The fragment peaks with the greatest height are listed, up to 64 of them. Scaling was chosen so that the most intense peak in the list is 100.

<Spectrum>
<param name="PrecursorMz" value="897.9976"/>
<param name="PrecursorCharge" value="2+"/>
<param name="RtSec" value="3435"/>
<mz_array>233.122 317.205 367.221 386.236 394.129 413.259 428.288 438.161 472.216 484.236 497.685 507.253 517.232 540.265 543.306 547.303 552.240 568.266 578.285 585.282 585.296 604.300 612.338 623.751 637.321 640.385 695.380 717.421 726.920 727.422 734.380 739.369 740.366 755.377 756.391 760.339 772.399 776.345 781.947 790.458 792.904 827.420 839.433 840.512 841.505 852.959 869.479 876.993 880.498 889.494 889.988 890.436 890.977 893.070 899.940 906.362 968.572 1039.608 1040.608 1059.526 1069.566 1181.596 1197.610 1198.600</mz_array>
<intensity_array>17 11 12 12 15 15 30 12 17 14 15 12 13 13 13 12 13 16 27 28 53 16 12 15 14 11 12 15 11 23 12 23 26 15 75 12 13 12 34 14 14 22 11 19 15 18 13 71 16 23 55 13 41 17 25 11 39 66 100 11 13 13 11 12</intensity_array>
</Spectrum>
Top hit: TNQQLK[Carbamyl]AQLEGIIAPK
Conf.: 0.90
Mods: carbamylation on K6
Molecular formula: C78H135N23O25
Precursor error: -10.7 ppm
Bond coverage: 9 of 15
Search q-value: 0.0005
Neutral mass: 1793.981 Da
Residues whose order the peaks leave open: T1-N2, G11-I12, I13-K16
Peak annotations:
y4	428.288
y7 +EGI	727.422
y8 +L	840.512
y9 +Q	968.572
y10 +A	1039.608
y14^2	790.458
b4	472.216
b5 +L	585.296
b6 +K[Carbamyl]	756.391
b7 +A	827.420
b10 +QLE	1197.610
y13-18^2	717.421
y14-17^2	781.947
b5-17	568.266
b6-17	739.369
prec-17^2	889.494

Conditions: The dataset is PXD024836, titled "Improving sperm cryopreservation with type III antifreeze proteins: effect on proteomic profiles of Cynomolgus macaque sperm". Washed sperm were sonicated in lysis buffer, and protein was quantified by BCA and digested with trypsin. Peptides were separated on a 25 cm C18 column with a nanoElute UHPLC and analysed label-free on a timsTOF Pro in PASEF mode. Sample conditions: organism: Macaca fascicularis; material: sperm. Cleaved with trypsin. The peptides were measured on timsTOF Pro.